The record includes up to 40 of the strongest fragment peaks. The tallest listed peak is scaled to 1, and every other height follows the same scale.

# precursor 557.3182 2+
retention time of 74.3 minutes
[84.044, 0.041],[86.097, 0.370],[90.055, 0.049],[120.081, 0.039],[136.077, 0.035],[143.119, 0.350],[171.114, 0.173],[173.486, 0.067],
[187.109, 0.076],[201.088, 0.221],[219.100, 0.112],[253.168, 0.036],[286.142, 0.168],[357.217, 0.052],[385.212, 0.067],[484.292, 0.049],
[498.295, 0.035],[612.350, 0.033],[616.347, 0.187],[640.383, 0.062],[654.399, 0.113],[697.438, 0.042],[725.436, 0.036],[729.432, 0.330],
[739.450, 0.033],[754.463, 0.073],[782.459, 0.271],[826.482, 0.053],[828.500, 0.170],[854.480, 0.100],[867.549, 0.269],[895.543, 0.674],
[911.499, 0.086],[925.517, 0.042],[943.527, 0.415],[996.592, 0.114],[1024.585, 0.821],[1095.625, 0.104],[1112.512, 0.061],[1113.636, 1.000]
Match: GLDVLRQIEA
Confidence: 0.99
Mods: none
Chemical formula: C48H84N14O16
Share of listed intensity explained: 88%
Backbone bonds with an ion: 8 of 9
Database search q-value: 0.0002
Source protein: Peptidyl-prolyl cis-trans isomerase E (PPIE, Q9UNP9)
Protein's organism: Homo sapiens
Precursor neutral mass: 1112.622 Da
Residues whose order the peaks leave open: G1-L2
Ions assigned: y1 at 90.06 | y2 at 219.10 | y5 at 616.35 | y6 at 729.43 | y7 at 828.50 | y8 at 943.53 | b2 at 171.11 | b3 at 286.14 | b4 at 385.21 | b5 at 498.30 | b6 at 654.40 | b7 at 782.46 | b8 at 895.54 | b9 at 1024.59 | y2-H2O at 201.09 | y8-H2O at 925.52 | a2 at 143.12 | a4 at 357.22 | a7 at 754.46 | a8 at 867.55 | a9 at 996.59 | prec at 1113.64 | int(DVLR) at 484.29 | Imm-E-H2O at 84.04 | Imm-L/I at 86.10

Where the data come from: Sample from Homo sapiens. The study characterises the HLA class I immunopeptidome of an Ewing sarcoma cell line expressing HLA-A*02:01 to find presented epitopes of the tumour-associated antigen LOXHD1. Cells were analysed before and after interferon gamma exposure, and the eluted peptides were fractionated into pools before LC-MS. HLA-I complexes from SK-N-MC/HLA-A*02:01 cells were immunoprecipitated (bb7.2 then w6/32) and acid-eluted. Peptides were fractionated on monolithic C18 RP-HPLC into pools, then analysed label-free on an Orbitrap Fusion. Sample conditions: run type: fraction series; strain: SK-N-MC expressing HLA-A*02:01; material: cells; health: Ewing sarcoma; treatment: untreated; extract: HLA class I peptides (bb7.2 immunoprecipitation); fraction: 4. The samples were not digested with a protease. Spectrometer: Orbitrap Fusion.